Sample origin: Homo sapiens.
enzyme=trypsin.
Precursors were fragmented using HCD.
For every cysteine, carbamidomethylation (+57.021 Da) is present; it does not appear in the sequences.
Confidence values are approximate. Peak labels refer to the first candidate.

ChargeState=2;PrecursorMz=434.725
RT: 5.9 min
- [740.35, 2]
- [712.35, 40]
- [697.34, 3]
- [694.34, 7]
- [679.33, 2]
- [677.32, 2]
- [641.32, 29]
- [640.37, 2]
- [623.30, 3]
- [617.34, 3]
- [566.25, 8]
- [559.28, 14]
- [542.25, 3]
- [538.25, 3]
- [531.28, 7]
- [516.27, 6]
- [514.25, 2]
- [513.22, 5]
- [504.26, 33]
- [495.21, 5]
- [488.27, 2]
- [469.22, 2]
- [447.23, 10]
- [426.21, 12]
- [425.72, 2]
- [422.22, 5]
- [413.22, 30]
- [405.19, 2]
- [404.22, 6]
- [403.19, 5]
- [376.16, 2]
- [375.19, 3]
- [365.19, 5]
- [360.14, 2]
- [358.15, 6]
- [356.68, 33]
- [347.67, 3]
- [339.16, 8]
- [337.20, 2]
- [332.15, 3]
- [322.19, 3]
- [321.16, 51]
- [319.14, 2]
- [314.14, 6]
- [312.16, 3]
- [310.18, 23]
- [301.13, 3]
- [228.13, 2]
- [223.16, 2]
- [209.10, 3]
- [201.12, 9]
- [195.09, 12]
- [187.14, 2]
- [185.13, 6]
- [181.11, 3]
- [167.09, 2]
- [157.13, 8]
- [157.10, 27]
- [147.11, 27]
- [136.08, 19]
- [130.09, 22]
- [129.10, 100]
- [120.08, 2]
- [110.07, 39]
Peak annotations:
- 147.11: y1 +K
- 310.18: y2 +Y
- 447.23: y3 +H
- 504.26: y4 +G
- 641.32: y5 +H
- 321.16: y5++
- 712.35: y6 +A
- 356.68: y6++
- 157.10: b1 +[+43.0058]-I
- 228.13: b2 +A
- 365.19: b3 +H
- 422.22: b4 +G
- 559.28: b5 +H
- 130.09: y1-NH3
- 129.10: a1
- 337.20: a3
- 531.28: a5
- 425.72: precursor-H2O++
- 426.21: precursor-NH3++
- 167.09: internal-HG-CO
- 181.11: internal-AH-CO
- 195.09: internal-HG
- 209.10: internal-AH
- 301.13: internal-HY
- 332.15: internal-HGH
- 358.15: internal-GHY
- 403.19: internal-AHGH
- 495.21: internal-HGHY
- 110.07: H immonium
- 136.08: Y immonium
Shortlist:
1. [+43.0058]-IAHGHYK (confidence 0.99)
PTMs: carbamylation on the N-terminus
Explained intensity: 78%
Bond coverage: 6 of 6
Protein match: C4b-binding protein alpha chain (C4BPA, P04003)
Protein positions: 432-438